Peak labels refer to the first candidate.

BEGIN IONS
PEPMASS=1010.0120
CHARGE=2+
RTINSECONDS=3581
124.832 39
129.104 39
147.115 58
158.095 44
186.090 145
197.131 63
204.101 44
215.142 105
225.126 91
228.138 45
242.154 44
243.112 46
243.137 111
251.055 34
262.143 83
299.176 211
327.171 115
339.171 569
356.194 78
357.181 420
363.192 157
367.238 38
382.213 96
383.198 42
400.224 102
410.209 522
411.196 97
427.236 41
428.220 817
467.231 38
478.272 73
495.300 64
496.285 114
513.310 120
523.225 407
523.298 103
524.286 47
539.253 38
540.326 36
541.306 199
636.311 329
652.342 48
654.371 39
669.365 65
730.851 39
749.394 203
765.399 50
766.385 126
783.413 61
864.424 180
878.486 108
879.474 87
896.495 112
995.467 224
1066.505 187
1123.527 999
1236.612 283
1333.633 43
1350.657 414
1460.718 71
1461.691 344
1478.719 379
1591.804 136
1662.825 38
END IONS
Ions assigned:
y_1 +K 147.115
y_2 +D 262.143
y_3 +T 363.192
y_4 +C(+57.02) 523.225
y_5 +L 636.311
y_6 +I 749.394
y_7 +D 864.424
y_8 +M 995.467
y_9 +A 1066.505
y_10 +G 1123.527
y_11 +L 1236.612
y_12 +N 1350.657
y_13 +Q 1478.719
y_14 +I 1591.804
b_2 +EL 243.137
b_3 +N 357.181
b_4 +A 428.220
b_5 +I 541.306
b_6 +Q 669.365
b_7 +N 783.413
b_8 +L 896.495
y_1-H2O 129.104
y_12-NH3 1333.633
y_13-H2O 1460.718
y_13-NH3 1461.691
y_13-H2O++ 730.851
b_2-H2O 225.126
b_3-H2O 339.171
b_4-H2O 410.209
b_4-NH3 411.196
b_5-H2O 523.298
b_6-NH3 652.342
b_7-H2O 765.399
b_7-NH3 766.385
b_8-H2O 878.486
b_8-NH3 879.474
a_2 215.142
a_4 400.224
a_5 513.310
int(NA-CO) 158.095
int(NA) 186.090
int(LN) 228.138
int(IQ) 242.154
int(QN) 243.112
int(LNA) 299.176
int(NAIQ) 427.236
Interpretation: ELNAIQNLGAMDILC(+57.02)TDK
ID confidence: 99%
Mods: carbamidomethylation on C15 | Molecular formula: C84H143N23O30S2 | Matched intensity: 90% | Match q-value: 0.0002 | Observed mass: 2018.009 Da | Residues the ladder does not order: E1-L2

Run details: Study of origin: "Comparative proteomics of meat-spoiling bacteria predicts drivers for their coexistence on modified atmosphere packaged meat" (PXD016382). The sample: material: bacterial cells; medium: meat simulation medium; time: exponential growth phase. Proteins were proteolysed with trypsin. Recorded with HCD fragmentation (instrument: Q Exactive HF-X).